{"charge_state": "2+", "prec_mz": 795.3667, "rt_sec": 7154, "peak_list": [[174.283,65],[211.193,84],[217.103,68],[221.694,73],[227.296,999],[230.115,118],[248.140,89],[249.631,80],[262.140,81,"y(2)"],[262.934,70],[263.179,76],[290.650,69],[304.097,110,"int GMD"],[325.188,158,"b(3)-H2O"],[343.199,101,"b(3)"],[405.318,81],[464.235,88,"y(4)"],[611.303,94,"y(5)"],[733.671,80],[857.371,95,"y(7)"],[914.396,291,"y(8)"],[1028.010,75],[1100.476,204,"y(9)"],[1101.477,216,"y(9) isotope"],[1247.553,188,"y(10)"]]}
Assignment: LTQFWGMDFTTDK - 99%
Molecular formula: C73H104N16O22S | Precursor error: -2.7 ppm | Bonds covered: 7 of 12 | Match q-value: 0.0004 | Protein's organism: Arabidopsis thaliana | Peptide ends: one end was not made by the enzyme

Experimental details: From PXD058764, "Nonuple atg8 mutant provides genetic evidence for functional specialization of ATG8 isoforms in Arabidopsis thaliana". The origin of the sample is Arabidopsis thaliana. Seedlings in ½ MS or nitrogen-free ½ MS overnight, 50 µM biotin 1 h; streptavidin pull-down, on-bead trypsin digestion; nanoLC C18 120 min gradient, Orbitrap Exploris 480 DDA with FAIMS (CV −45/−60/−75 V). Protein cleavage by trypsin. The spectra come from Orbitrap Exploris 480, and fragmentation was by HCD.